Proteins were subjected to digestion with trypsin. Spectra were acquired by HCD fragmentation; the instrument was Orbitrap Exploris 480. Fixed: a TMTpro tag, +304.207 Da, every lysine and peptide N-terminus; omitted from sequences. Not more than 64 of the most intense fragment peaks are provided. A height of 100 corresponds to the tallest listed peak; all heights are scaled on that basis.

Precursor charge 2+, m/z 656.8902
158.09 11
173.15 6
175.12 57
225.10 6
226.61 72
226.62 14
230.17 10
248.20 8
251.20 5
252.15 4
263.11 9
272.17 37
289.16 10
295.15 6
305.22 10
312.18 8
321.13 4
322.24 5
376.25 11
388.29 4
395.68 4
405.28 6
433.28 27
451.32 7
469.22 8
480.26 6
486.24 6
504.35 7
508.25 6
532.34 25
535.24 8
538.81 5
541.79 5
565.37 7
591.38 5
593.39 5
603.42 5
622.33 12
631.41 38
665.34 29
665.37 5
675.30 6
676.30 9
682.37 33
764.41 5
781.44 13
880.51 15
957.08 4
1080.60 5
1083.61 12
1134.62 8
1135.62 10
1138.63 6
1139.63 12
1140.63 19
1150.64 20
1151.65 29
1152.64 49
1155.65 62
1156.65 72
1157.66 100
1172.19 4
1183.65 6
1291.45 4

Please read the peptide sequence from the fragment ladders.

For the precursor at m/z 656.8902 in charge state 2+, the neutral mass is 1311.766 Da.

y-ion ladder, read starting at the C-terminus, from H2O plus a proton (19.018):
y1 175.12: +156.10 = R
y2 312.18: +137.06 = H
y4 486.24: +174.06 = possibly A + C, or S + S (order not shown)
y6 682.37: +196.13 = possibly P + V (order not shown)
y7 781.44: +99.07 = V
y8 880.51: +99.07 = V
Remainder from the last y ion to MH+: 432.26 = Q with the terminal +304.21

The b series is read from the N-terminus and starts from a proton (1.007):
b1 433.28: +432.27 = Q with the terminal +304.21
b2 532.34: +99.06 = V
b3 631.41: +99.07 = V

What the steps support is QVV[196.13][174.06]HR; they leave the rest open.

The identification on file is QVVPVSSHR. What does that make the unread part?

The gap of 196.13 is PV, calculated 196.121.
The gap of 174.06 is SS, calculated 174.064.
Peptide mass: 1311.758 Da (calculated).

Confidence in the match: near certain
Peak annotations: 158.09 [y1-NH3], 175.12 [y1], 295.15 [y2-NH3], 305.22 [whole tag], 312.18 [y2], 405.28 [a1], 433.28 [b1], 469.22 [y4-NH3], 486.24 [y4], 504.35 [a2], 508.25 [internal PVSSH], 532.34 [b2], 603.42 [a3], 631.41 [b3], 665.34 [y6-NH3], 682.37 [y6], 764.41 [y7-NH3], 781.44 [y7], 880.51 [y8]